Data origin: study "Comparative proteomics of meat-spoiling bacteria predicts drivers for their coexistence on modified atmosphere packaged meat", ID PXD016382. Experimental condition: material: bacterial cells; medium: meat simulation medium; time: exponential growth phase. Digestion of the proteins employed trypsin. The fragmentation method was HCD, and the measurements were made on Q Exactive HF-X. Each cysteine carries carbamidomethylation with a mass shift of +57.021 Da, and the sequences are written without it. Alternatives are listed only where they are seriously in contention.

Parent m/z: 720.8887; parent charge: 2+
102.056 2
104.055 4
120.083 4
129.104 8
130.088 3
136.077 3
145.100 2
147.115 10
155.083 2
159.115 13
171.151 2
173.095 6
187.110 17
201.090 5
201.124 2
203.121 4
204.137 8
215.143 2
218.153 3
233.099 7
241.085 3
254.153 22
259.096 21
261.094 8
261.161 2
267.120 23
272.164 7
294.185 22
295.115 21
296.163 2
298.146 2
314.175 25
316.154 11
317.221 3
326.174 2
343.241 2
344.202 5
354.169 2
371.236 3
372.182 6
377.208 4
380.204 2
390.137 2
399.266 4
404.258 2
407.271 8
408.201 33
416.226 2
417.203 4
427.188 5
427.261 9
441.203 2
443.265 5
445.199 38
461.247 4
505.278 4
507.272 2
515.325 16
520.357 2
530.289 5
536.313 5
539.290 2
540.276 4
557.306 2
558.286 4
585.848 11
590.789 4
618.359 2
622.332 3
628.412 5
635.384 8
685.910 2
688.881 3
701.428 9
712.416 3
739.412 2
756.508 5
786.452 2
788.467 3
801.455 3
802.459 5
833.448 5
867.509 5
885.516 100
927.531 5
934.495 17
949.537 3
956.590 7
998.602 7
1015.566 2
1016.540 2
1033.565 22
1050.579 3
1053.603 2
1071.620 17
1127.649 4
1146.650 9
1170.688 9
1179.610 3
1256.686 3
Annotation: {"147.115": "y1+", "377.208": "y3+", "618.359": "y5+", "833.448": "y7+", "934.495": "y8+", "1033.565": "y9+", "1146.650": "y10+", "295.115": "b2+", "408.201": "b3+", "507.272": "b4+", "129.104": "y1-H2O+", "130.088": "y1-NH3+", "1016.540": "y9-NH3+", "344.202": "b3-CH4SO+", "267.120": "a2+", "380.204": "a3+", "688.881": "prec-CH4SO++", "102.056": "imm(E)", "104.055": "imm(M)", "120.083": "imm(F)"}
Possible peptides:
1. M[Oxidation]FIVTNTIQTEK [fairly confident, 90%]
Modified residues: oxidation on M1 | Chemical formula: C63H105N15O21S | Theoretical neutral mass: 1439.7330 Da | Explained intensity: 24% | Bond coverage: 7 of 11 | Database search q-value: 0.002 | Precursor neutral mass: 1439.763 Da | Stretches of unproven order: M1-F2, N6-T7, I8-Q9, T10-E11